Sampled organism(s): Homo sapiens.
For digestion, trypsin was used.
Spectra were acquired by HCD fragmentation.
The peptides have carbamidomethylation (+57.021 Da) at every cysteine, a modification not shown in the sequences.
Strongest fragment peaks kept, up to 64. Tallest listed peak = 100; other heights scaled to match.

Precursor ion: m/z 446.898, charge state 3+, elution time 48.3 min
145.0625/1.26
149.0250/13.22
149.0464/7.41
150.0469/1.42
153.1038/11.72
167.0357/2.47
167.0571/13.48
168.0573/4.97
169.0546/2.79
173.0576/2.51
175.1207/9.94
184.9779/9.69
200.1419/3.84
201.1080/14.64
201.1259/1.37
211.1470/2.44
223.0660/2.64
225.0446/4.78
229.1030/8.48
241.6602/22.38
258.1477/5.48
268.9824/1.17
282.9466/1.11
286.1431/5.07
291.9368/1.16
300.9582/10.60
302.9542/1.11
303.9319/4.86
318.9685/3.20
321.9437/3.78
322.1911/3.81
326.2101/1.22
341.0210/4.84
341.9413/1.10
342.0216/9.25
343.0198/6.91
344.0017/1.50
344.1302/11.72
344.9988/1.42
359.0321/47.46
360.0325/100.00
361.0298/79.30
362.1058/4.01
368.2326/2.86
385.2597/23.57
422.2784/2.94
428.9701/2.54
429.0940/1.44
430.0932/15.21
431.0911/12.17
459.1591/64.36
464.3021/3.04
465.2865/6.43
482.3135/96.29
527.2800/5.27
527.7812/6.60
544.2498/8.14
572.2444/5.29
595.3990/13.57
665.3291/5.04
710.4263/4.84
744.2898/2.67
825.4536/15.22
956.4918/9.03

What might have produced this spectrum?
DGIPMDDIPPLR (near certain)

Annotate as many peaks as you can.
145.0625 is a_2; 173.0576 is b_2; 175.1207 is y_1; 241.6602 is y_4^2+; 258.1477 is a_3; 286.1431 is b_3; 344.1302 is PMD internal; 362.1058 is MDD internal; 368.2326 is y_3-17; 385.2597 is y_3; 459.1591 is PMDD internal; 464.3021 is y_4-18; 465.2865 is y_4-17; 482.3135 is y_4; 527.2800 is y_9^2+; 527.7812 is y_9^2+ iso1; 572.2444 is PMDDI internal; 595.3990 is y_5; 710.4263 is y_6; 744.2898 is b_7; 825.4536 is y_7; 956.4918 is y_8

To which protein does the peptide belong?
Mucin-15 (MUC15, Q8N387), residues 320 to 331.

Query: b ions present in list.
b2, b3 and b7.